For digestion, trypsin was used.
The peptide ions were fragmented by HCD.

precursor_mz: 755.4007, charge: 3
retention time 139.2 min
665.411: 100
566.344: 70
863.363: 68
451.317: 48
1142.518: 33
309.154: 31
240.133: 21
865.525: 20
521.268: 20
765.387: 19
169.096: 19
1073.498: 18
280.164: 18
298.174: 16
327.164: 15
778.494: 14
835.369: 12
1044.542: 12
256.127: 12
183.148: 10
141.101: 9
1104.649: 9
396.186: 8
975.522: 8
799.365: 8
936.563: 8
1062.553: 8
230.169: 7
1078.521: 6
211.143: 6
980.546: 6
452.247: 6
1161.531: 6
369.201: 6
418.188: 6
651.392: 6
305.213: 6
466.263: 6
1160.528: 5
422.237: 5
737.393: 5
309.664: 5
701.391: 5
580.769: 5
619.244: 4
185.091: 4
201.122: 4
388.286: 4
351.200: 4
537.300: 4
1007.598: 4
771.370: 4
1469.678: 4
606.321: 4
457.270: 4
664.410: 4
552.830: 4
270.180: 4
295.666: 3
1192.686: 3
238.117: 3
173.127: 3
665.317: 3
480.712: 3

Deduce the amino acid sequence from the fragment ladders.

The uncharged mass of the precursor at m/z 755.4007 (3+) is 2263.180 Da.

Stepping through the y ions from the C-terminus, beginning from water plus a proton (19.018):
y1 451.317: +432.299 = K(+304.21)
y2 566.344: +115.027 = D
y3 665.411: +99.067 = V
y4 778.494: +113.083 = L/I
y5 865.525: +87.031 = S
y6 936.563: +71.038 = A
y7 1007.598: +71.035 = A
y8 1104.649: +97.051 = P
From: last y ion; to: whole peptide (MH+); difference: 1159.54 = a gap of unknown composition

Series: b; read from: N-terminus; start: a proton (1.007):
b1 452.247: +451.240 = M(+15.99) with the terminal +304.21
b2 619.244: +166.997 = S(+79.97)
b4 863.363: +244.119 = a gap consistent with F + P, or L/I + M
b6 1073.498: +210.135 = a gap consistent with L/I + P
b7 1160.528: +87.030 = S

These steps get as far as (tmtpro)-M(ox)S(ph)[244.119][210.135]SPAASLVDK(tmtpro), leaving the gaps open. Each L may be isoleucine.

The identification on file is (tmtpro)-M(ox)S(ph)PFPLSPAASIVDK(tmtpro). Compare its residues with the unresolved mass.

244.119 = PF (calculated 244.121)
210.135 = PL (calculated 210.137)
Total: 2263.182 Da calculated, 2263.180 Da from the precursor.

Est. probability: 99%
Assignments: 665.411 y3 | 566.344 y2 | 863.363 b4 | 451.317 y1 | 1142.518 b7-H2O | 240.133 int(PAA) | 865.525 y5 | 521.268 b2-H3PO4 | 765.387 b4-H3PO4 | 169.096 int(PA) | 1073.498 b6 | 280.164 int(PLS-H2O) | 298.174 int(PLS) | 327.164 int(SPAA) | 778.494 y4 | 835.369 a4 | 256.127 int(SPA) | 183.148 int(PL-CO) | 141.101 int(PA-CO) | 1104.649 y8 | 975.522 b6-H3PO4 | 799.365 b4-CH4SO | 936.563 y6 | 1062.553 b7-H3PO4 | 211.143 int(PL) | 452.247 b1 | 1161.531 b7 M+1 | 305.213 tag ion | 466.263 int(PLSPA) | 1160.528 b7 | 619.244 b2 | 185.091 int(SP) | 201.122 int(LS) | 537.300 int(PLSPAA) | 1007.598 y7 | 552.830 y8 2+ | 238.117 int(SPA-H2O) | 173.127 int(LS-CO)